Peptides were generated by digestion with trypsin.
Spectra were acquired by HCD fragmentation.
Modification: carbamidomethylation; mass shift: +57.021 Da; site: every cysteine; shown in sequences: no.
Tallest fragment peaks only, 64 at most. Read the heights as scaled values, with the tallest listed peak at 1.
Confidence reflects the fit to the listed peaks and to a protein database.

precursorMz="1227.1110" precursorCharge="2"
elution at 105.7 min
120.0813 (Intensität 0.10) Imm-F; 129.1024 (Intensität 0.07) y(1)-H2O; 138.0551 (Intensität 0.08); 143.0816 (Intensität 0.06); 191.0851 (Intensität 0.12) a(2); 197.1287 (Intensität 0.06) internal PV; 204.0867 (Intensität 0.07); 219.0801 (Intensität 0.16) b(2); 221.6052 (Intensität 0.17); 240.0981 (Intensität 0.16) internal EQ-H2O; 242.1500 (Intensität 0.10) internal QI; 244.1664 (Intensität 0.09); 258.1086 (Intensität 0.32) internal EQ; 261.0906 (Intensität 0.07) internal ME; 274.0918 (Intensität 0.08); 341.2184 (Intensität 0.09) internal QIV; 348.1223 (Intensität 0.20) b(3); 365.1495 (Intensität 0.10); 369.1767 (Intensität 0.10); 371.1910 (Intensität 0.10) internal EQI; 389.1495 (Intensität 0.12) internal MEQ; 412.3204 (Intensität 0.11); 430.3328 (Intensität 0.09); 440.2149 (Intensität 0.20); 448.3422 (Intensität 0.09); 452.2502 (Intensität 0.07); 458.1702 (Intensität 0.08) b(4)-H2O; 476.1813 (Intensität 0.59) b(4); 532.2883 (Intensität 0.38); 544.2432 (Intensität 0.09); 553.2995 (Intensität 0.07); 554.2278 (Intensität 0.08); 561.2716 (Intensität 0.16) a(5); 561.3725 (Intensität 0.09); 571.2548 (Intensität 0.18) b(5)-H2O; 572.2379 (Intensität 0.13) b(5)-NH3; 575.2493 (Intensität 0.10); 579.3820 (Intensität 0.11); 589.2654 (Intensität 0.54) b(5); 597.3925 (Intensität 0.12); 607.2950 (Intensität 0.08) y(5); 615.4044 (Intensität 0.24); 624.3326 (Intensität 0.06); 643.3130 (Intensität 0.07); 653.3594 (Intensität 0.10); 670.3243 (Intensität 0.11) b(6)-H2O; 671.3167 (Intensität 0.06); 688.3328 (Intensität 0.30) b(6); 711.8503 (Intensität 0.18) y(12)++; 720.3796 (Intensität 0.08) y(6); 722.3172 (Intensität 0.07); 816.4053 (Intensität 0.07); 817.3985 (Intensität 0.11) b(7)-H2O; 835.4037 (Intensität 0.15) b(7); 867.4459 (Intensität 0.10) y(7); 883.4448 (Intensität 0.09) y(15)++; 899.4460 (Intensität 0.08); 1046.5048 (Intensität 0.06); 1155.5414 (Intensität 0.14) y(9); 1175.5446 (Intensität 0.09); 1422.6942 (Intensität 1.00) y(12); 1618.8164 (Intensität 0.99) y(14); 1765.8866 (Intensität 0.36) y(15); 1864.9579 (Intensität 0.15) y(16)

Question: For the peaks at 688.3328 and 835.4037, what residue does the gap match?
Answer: A residue mass of 147.0684, that of phenylalanine (F), matches the observed gap of 147.0709.

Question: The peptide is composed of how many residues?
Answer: It contains 21 residues.

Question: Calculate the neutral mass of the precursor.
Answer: The value is 2452.207 Da, the product of (m/z − 1.00728) and 2.

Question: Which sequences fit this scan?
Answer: SMEQIVFPVPGICQFLTEETK (secure)

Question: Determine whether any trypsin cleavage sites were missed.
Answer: Count: 0.

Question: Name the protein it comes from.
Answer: Inositol 1,4,5-trisphosphate-gated calcium channel ITPR3 (ITPR3, Q14573), residues 2132 to 2152.

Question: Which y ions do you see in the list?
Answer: y5, y6, y7, y9, y12, y14, y15 and y16.